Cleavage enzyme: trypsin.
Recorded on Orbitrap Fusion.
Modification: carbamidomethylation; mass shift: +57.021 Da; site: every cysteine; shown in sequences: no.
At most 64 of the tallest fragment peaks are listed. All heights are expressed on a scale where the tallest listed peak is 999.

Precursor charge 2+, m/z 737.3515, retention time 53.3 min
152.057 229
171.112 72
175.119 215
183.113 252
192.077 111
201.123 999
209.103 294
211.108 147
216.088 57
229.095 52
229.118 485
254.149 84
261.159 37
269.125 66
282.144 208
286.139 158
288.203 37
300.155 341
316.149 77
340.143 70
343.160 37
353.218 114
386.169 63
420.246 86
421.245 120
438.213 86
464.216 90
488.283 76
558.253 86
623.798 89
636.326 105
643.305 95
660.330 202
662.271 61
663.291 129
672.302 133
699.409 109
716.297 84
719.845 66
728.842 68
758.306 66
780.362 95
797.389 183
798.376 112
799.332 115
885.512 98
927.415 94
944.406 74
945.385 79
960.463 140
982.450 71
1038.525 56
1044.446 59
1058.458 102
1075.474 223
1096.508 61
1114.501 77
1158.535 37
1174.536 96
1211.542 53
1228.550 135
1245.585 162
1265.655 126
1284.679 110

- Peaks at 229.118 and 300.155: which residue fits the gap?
  The spacing comes out at 71.037. That corresponds to alanine (A), residue mass 71.037.

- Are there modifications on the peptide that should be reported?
  No modification to report.

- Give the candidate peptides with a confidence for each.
  EVAVDYHGDKNNL
Assignment confidence: almost certain

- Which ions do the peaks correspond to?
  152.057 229 ?
171.112 72 int VA
175.119 215 ?
183.113 252 ?
192.077 111 ?
201.123 999 a2
209.103 294 ?
211.108 147 b2-H2O
216.088 57 ?
229.095 52 int NN
229.118 485 b2
254.149 84 ?
261.159 37 ?
269.125 66 ?
282.144 208 b3-H2O
286.139 158 int AVD
288.203 37 ?
300.155 341 b3
316.149 77 ?
340.143 70 ?
343.160 37 y3-NH3
353.218 114 ?
386.169 63 ?
420.246 86 ?
421.245 120 ?
438.213 86 ?
464.216 90 ?
488.283 76 y4
558.253 86 ?
623.798 89 ?
636.326 105 ?
643.305 95 y6-NH3
660.330 202 y6
662.271 61 ?
663.291 129 b12-NH3 2+
672.302 133 ?
699.409 109 ?
716.297 84 ?
719.845 66 ?
728.842 68 prec-NH3 2+
758.306 66 ?
780.362 95 y7-NH3
797.389 183 y7
798.376 112 ?
799.332 115 ?
885.512 98 ?
927.415 94 ?
944.406 74 ?
945.385 79 ?
960.463 140 ?
982.450 71 ?
1038.525 56 ?
1044.446 59 ?
1058.458 102 y9-NH3
1075.474 223 y9
1096.508 61 b10-H2O
1114.501 77 ?
1158.535 37 ?
1174.536 96 y10
1211.542 53 b11-NH3
1228.550 135 b11
1245.585 162 y11
1265.655 126 ?
1284.679 110 ?

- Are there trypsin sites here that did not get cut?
  Missed sites: 1, after K10.